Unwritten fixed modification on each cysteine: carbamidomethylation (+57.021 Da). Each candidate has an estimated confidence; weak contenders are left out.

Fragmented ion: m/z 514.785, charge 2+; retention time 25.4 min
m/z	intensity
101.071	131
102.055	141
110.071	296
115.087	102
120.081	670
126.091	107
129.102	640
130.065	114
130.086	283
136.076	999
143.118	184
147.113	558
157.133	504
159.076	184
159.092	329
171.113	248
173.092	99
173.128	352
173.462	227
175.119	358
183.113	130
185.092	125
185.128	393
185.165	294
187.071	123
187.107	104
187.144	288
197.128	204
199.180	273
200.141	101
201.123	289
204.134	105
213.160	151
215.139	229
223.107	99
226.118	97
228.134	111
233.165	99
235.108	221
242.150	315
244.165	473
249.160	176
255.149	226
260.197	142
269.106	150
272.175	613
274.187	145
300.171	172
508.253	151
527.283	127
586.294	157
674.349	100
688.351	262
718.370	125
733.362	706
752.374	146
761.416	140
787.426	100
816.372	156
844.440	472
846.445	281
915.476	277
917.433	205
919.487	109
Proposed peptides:
1) IAGVSPDEIK: secure
Modified residues: none | Chemical formula: C45H77N11O16 | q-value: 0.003
Annotation: 147.11 -> y1 +K, 260.20 -> y2 +I, 688.35 -> y6, 787.43 -> y7 +V, 844.44 -> y8 +G, 915.48 -> y9 +A, 185.13 -> b2 +IA, 242.15 -> b3 +G, 129.10 -> y1-H2O, 130.09 -> y1-NH3, 157.13 -> a2, 228.13 -> internal AGV, 102.06 -> Imm-E

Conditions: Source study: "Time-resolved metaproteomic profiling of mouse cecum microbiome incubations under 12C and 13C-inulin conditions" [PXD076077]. Digestion was done with trypsin. The peptide ions were fragmented by HCD; the mass spectrometer was Orbitrap Fusion.